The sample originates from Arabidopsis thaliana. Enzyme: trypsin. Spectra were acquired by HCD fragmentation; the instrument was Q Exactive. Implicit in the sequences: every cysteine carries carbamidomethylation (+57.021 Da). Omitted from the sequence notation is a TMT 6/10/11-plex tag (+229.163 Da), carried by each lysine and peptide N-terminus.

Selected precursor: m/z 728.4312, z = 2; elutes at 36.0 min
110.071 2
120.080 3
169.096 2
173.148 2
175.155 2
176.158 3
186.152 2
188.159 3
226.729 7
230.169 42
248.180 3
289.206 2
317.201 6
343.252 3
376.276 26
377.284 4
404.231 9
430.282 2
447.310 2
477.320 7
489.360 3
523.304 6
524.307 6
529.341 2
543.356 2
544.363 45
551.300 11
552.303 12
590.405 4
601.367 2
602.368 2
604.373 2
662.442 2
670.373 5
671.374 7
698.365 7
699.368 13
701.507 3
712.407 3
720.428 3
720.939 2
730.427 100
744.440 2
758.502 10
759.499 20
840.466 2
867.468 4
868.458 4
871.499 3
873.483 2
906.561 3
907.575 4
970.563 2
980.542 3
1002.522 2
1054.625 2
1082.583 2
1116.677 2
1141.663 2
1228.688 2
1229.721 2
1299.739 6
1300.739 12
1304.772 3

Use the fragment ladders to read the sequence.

Neutral precursor mass: 1454.848 Da, from m/z 728.4312 at charge 2+.

y ladder, starting at 19.018 for water plus a proton, read from the C-terminus:
y1 376.276: +357.258 = K(+229.16)
y2 477.320: +101.044 = T
y3 590.405: +113.085 = L/I
y5 758.502: +168.097 = a gap that fits A + P (order open)
Intact peptide (MH+) less the final y ion: 697.35 = an open gap

b-ion ladder, read starting at the N-terminus, from a single proton (1.007):
b1 317.201: +316.194 = S with the terminal +229.16
b2 404.231: +87.030 = S
b3 551.300: +147.069 = F
b4 698.365: +147.065 = F

Putting the steps together: SSFF[168.097 Da]LTK. This is not a full sequence. Mass does not tell L from I, so L stands for either.

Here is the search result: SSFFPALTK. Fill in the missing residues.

- PA: calculated 168.090, observed 168.097
The whole peptide comes to 1454.854 Da, against 1454.848 measured.

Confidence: 99%
Annotation: {"376.276": "y1", "477.320": "y2", "590.405": "y3", "758.502": "y5", "317.201": "b1", "404.231": "b2", "551.300": "b3", "698.365": "b4", "289.206": "a1", "523.304": "a3", "670.373": "a4", "120.080": "imm. F", "230.169": "intact tag", "377.284": "y1 M+1"}